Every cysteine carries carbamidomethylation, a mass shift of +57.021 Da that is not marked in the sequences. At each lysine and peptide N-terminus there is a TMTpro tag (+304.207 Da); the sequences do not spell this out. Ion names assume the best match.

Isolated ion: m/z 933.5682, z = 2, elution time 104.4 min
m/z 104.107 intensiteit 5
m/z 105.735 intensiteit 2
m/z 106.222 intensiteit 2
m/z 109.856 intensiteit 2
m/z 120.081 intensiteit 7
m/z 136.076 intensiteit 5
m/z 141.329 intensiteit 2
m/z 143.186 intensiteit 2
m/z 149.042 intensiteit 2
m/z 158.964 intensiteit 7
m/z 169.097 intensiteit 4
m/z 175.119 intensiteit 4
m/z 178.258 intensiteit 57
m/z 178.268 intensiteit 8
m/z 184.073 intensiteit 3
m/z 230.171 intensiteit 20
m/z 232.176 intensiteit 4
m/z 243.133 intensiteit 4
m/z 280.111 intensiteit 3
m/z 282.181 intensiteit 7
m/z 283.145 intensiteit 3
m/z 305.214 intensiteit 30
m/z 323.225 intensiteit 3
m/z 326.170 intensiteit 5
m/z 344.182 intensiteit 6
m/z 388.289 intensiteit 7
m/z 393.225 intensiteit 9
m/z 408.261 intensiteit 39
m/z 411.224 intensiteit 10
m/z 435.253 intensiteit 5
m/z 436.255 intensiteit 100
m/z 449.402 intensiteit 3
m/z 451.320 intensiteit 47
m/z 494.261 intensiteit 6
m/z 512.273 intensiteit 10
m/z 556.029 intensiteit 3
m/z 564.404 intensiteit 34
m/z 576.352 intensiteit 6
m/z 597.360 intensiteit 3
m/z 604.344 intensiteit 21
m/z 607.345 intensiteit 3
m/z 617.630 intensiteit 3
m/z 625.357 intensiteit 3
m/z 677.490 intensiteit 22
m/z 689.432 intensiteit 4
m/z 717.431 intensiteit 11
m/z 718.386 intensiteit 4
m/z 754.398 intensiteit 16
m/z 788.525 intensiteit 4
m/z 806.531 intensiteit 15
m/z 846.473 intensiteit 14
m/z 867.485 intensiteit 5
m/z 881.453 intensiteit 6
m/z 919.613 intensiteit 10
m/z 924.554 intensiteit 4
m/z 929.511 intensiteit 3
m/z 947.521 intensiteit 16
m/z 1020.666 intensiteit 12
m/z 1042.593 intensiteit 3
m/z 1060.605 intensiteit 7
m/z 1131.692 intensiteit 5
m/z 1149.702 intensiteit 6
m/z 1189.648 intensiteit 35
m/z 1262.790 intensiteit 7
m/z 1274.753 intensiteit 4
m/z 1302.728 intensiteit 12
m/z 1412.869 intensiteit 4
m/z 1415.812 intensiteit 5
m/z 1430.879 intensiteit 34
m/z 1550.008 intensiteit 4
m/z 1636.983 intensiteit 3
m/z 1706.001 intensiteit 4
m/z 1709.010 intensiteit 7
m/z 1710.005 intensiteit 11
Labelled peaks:
169.10	internal-PA
243.13	internal-LE
282.18	internal-PAL
305.21	whole tag
326.17	internal-LET-H2O
344.18	internal-LET
408.26	a1
411.22	internal-PALE
436.26	b1
451.32	y1
512.27	internal-PALET
564.40	y2
576.35	a3
604.34	b3
625.36	internal-PALETL
677.49	y3
689.43	a4
717.43	b4
788.53	y4-H2O
806.53	y4
846.47	b5
919.61	y5
924.55	prec-H2O 2+
929.51	b6-H2O
947.52	b6
1020.67	y6
1042.59	b7-H2O
1060.61	b7
1131.69	y7-H2O
1149.70	y7
1189.65	b8
1262.79	y8
1302.73	b9
1412.87	y10-H2O
1415.81	b10
1430.88	y10
Match: MPALETLEILK (near certain, 99%)
Molecular formula: C73[13C]14H150N14[15N]4O23S | Monoisotopic mass: 1865.1193 Da | Mass error: +1.4 ppm | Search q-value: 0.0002 | Protein match: Pyruvate dehydrogenase phosphatase regulatory subunit, mitochondrial (Pdpr, Q7TSQ8) | Protein positions: 342-352 | Protein's organism: Mus musculus

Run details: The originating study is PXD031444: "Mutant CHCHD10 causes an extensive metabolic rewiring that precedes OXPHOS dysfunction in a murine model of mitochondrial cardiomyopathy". Organism of origin: Mus musculus. Recorded for this sample: material: heart. The enzyme used for digestion was trypsin. The instrument was Orbitrap Fusion Lumos, and the fragmentation method was HCD.